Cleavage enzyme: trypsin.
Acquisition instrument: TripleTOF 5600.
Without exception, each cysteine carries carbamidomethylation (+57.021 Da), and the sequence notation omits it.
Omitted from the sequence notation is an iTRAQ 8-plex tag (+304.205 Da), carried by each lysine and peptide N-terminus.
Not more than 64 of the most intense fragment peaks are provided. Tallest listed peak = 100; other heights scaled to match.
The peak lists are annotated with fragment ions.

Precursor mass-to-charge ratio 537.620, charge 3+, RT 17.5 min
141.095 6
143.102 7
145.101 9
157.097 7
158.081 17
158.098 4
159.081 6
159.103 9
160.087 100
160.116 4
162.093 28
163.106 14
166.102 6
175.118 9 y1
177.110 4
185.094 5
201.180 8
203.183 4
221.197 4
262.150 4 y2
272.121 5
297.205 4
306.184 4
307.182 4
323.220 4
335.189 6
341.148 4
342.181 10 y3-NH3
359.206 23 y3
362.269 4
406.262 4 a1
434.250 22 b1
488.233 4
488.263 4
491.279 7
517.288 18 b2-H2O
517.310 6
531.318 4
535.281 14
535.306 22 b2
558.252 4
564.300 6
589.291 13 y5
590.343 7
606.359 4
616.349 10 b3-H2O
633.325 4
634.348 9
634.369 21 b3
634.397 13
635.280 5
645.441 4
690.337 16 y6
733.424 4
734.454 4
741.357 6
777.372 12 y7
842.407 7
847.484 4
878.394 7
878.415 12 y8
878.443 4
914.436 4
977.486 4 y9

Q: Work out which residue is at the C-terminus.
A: Arginine (R)

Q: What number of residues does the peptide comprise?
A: 12 residues in total.

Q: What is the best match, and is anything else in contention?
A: ETVVTSTTEPSR (firm, 99%)

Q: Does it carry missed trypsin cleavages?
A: No site was missed.

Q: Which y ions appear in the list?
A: y1, y2, y3, y5, y6, y7, y8 and y9.

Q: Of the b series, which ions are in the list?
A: b1, b2 and b3.